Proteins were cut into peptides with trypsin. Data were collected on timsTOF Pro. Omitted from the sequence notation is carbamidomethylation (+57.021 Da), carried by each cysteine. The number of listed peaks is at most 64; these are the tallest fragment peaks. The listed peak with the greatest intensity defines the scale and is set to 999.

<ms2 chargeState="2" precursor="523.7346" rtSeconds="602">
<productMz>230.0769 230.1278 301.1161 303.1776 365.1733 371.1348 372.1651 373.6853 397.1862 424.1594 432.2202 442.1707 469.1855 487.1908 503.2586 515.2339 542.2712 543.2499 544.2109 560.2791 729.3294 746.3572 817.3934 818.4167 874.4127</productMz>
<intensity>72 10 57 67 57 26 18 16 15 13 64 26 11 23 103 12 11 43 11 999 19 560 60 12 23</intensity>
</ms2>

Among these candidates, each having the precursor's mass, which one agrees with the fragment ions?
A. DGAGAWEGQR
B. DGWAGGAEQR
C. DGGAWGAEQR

Answer: C

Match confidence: very high
Fragment assignments: {"y2": 303.18, "y3": 432.22, "y4": 503.26, "y5": 560.28, "y6": 746.36, "y6²⁺": 373.69, "y7": 817.39, "y8": 874.41, "b3": 230.08, "b4": 301.12, "b5": 487.19, "b6": 544.21, "y5-H2O": 542.27, "y5-NH3": 543.25, "y6-NH3": 729.33, "y6-NH3²⁺": 365.17, "b5-H2O": 469.19, "internal GGAW": 372.17}